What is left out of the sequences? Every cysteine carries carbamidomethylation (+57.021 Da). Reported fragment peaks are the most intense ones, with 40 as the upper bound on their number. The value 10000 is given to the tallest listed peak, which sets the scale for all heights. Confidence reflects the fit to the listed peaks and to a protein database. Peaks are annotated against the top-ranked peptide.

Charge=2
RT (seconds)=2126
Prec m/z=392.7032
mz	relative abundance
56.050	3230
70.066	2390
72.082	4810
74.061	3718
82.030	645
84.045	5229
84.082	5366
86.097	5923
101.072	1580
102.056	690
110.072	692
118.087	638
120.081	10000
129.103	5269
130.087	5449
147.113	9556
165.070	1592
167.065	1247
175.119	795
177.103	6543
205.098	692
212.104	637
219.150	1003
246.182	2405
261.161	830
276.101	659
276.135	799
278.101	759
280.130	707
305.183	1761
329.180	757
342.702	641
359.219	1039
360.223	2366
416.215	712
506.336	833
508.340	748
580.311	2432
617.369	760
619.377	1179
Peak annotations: 147.113 -> y1, 305.183 -> y3, 580.311 -> y5, 205.098 -> b2, 129.103 -> y1-18, 130.087 -> y1-17, 416.215 -> y4-17, 177.103 -> a2, 84.045 -> immonium Q-17, 84.082 -> immonium K-17, 101.072 -> immonium Q, 120.081 -> immonium F
Candidate: GFFQSAK
Posterior probability: 0.60
Measured neutral mass: 783.392 Da

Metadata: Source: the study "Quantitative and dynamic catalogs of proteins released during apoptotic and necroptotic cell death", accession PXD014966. The biological source of the sample is Homo sapiens. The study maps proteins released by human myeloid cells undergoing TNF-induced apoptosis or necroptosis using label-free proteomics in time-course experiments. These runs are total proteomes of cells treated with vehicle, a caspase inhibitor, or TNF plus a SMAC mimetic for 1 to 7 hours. Conditions of this sample: time: 7 h; method: label-free. Digestion was done with trypsin. The fragmentation method was HCD.